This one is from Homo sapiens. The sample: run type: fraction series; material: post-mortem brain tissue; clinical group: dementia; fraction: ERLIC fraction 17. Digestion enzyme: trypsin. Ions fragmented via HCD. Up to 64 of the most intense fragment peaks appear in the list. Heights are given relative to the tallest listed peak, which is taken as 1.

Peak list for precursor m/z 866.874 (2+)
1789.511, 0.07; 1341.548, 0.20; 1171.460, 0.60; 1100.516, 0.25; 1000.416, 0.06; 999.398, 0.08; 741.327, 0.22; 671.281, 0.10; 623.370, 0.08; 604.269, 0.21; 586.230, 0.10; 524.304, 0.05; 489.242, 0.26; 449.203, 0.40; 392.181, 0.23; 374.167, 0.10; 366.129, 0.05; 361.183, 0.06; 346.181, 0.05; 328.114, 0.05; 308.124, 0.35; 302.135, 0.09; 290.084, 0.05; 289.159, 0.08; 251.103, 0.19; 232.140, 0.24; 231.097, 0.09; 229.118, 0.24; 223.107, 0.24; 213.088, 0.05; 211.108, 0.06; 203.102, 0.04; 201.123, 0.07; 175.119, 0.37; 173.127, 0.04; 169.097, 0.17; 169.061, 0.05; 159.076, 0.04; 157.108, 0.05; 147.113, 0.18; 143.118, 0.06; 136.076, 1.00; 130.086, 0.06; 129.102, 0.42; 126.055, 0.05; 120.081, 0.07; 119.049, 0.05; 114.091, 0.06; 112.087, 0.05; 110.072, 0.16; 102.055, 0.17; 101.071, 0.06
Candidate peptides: {"(ac)-VSYGIGDEEHDQEGR": 0.99}
Modifications: acetylation on the N-terminus
Molecular formula: C71H105N21O30
Monoisotopic mass: 1731.7336 Da
Intensity explained: 69%
Cleavages seen: 10 of 14
Measured neutral mass: 1731.733 Da
Labelled peaks:
101.071 immonium Q
102.055 immonium E
110.072 immonium H
112.087 immonium R-NH3
114.091 a1
136.076 immonium Y
157.108 y1-H2O
175.119 y1
201.123 a2
211.108 b2-H2O
223.107 internal SY-CO
229.118 b2
232.140 y2
251.103 internal SY
308.124 internal SYG
361.183 y3
374.167 b3-H2O
392.181 b3
449.203 b4
489.242 y4
586.230 y10++
604.269 y5
671.281 y12++
741.327 y6
1171.460 y10